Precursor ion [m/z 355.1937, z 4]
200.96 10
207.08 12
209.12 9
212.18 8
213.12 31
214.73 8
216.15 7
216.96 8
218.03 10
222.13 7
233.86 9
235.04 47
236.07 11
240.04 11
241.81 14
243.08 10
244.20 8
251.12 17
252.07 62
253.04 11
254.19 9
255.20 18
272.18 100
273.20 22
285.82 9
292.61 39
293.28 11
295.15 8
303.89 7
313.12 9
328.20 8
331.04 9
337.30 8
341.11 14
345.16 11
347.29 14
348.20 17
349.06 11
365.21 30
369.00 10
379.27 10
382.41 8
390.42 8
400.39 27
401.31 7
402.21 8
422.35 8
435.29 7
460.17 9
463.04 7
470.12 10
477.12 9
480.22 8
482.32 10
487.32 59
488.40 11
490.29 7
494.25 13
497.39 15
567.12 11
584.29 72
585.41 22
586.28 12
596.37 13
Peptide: NHLEKPDPSKPR (high)
Formula: C61H100N20O19 | Calculated mass: 1416.7474 Da | Precursor mass error: -1.2 ppm | Intensity explained: 43% | Cleavage: one end was not made by the enzyme | Residues whose order the peaks leave open: N1-H2, K5-D7, S9-K10, P11-R12
Fragment assignments: b2 (252.07), y2-NH3 (255.20), y2 (272.18), y5^2 (292.61), b3-NH3 (348.20), b3 (365.21), y8^2 (463.04), y4 (487.32), y4 isotope (488.40), b4 (494.25), y5 (584.29), y5 isotope (585.41)

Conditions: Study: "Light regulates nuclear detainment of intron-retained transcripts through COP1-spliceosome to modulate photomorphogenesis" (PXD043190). Organism of origin: Arabidopsis thaliana. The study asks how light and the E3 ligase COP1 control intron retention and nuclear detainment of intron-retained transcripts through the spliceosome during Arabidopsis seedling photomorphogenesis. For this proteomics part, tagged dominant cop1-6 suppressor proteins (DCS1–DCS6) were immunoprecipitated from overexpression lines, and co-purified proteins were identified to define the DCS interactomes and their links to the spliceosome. The peptides result from digestion with trypsin. Which instrument and fragmentation? Orbitrap Fusion and HCD. Fragment m/z values are accurate only to about 0.5.